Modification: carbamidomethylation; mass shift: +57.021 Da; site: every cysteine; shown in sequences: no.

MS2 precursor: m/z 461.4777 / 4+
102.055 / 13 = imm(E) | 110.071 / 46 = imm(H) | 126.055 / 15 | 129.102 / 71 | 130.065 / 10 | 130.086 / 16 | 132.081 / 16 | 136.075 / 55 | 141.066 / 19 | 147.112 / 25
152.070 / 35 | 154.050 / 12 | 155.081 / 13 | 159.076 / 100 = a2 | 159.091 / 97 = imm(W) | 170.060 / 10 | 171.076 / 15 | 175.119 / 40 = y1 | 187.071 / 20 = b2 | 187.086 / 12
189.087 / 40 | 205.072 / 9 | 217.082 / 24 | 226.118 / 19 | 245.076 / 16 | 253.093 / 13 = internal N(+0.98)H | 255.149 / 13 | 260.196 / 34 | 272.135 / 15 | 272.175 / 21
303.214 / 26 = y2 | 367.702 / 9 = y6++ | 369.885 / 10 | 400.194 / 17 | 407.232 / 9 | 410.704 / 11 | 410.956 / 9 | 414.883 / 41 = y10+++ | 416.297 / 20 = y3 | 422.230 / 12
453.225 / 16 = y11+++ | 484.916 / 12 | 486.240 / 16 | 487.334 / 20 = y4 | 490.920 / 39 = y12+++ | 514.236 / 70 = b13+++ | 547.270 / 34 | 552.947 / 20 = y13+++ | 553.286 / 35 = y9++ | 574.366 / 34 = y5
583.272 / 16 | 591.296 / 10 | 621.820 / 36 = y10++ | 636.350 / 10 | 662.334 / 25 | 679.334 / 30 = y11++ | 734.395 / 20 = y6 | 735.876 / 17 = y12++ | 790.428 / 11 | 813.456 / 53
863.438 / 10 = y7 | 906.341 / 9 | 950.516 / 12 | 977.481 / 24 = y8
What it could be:
* DAWLN(+0.98)HKNECSAIKR [98%]
Mods: deamidation on N5
Elemental formula: C78H123N25O25S
Calculated monoisotopic mass: 1841.8843 Da
Precursor mass error: -1.4 ppm
Bonds covered: 13 of 14
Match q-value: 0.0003
Protein match: Histone-lysine N-methyltransferase SMYD1 (SMYD1, Q8NB12)
Protein positions: 81-95
Observed mass: 1841.882 Da

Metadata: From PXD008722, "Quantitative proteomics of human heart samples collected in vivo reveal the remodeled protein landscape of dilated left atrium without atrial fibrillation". Source species: Homo sapiens. Conditions of this sample: material: right atrium biopsy; clinical group: mitral valve regurgitation; fraction: 4. The digestion used trypsin. The peptide ions were fragmented by HCD; the mass spectrometer was Q Exactive.